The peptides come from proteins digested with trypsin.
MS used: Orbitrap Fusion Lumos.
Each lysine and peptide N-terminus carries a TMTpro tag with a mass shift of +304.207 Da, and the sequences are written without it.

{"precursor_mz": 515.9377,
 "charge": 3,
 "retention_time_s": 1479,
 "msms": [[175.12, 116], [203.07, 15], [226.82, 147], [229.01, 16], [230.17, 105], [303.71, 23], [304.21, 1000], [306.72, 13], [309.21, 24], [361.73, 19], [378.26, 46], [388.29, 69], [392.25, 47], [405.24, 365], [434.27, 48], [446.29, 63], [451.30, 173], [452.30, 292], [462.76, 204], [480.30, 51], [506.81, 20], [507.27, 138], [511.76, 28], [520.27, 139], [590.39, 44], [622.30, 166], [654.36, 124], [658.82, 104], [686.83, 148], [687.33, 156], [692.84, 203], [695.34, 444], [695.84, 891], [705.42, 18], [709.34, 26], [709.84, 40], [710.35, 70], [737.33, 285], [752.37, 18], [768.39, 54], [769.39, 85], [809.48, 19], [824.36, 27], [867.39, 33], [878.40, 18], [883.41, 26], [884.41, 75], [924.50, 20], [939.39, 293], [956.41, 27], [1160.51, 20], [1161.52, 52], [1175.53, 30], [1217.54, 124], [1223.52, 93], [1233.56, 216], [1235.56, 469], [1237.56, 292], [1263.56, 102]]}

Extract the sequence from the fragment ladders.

At charge 3+, a precursor m/z of 515.9377 gives a neutral mass of 1544.791 Da.

y fragments, read from the C-terminus, starting with one water and one proton (19.018):
y1 175.12: +156.10 = R
y? 809.48: +634.36 = a gap of unknown composition
y? 924.50: +115.02 = D
The last y ion falls 621.30 short of MH+, which corresponds to a gap of unknown composition

b ladder from the N-terminus, baseline proton = 1.007:
b1 392.25: +391.24 = S with the terminal +304.21
b2 507.27: +115.02 = D
b3 622.30: +115.03 = D
b4 737.33: +115.03 = D
b5 824.36: +87.03 = S
b6 939.39: +115.03 = D
Delta (MH+ - H2O - last b): 588.40 = a gap that fits K(+304.21) + R (order open)

Across the two ladders, b 939.39 to the complement of y 175.12: 432.30 = K(+304.21)

The peptide in the match is SDDDSDKR, at 1544.793 Da by calculation.

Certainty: 99%
Marked peaks: y1 175.12, y2++ 304.21, y3++ 361.73, b1 392.25, y4++ 405.24, y5++ 462.76, b2 507.27, y6-NH3++ 511.76, y6++ 520.27, y2-NH3 590.39, b3 622.30, y3-NH3 705.42, b4 737.33, y4 809.48, b5 824.36, y5 924.50, b6 939.39